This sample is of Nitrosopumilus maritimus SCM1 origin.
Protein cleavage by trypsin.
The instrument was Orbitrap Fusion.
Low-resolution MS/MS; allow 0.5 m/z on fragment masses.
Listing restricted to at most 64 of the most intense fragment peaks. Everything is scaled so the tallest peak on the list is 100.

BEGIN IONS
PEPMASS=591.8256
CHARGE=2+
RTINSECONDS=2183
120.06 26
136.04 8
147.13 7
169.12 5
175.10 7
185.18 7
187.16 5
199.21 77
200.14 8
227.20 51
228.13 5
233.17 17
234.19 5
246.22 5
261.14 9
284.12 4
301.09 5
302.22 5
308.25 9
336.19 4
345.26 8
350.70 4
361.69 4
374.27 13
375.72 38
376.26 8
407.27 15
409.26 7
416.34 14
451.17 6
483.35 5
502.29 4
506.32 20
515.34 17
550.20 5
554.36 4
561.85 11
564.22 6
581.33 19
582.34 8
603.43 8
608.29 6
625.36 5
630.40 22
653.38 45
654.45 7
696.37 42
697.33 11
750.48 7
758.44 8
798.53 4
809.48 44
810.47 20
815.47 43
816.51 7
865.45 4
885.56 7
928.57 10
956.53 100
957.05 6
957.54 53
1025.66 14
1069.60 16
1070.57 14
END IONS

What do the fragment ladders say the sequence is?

The precursor at m/z 591.8256 with charge 2+ has a neutral mass of 1181.637 Da.

y ladder (C-terminus first), start = water + proton (19.018):
y1 147.13: +128.11 = K/Q
y2 246.22: +99.09 = V
y3 409.26: +163.04 = Y
y5 581.33: +172.07 = possibly A + T, or D + G (order not shown)
y6 696.37: +115.04 = D
y7 809.48: +113.11 = L/I
y8 956.53: +147.05 = F
y9 1069.60: +113.07 = L/I
MH+ exceeds the last y ion by 113.04, corresponding to L/I

Reading from the N-terminal end, the b series starts at a proton (1.007):
b2 227.20: +226.19 = possibly E + P, or L/I + L/I (order not shown)
b3 374.27: +147.07 = F

From these steps alone: LLFLD[172.07 Da]YV(K/Q). Each L may be isoleucine.

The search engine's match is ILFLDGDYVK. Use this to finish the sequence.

172.07 Da is GD, whose residues add up to 172.048.
The whole peptide comes to 1181.633 Da, against 1181.637 measured.

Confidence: high
Fragment matches: 120.06 imm(F); 136.04 imm(Y); 147.13 y1; 199.21 a2; 227.20 b2; 246.22 y2; 374.27 b3; 409.26 y3; 506.32 y4-H2O; 564.22 y5-NH3; 581.33 y5; 582.34 y5 isotope; 696.37 y6; 697.33 y6 isotope; 809.48 y7; 810.47 y7 isotope; 956.53 y8; 1069.60 y9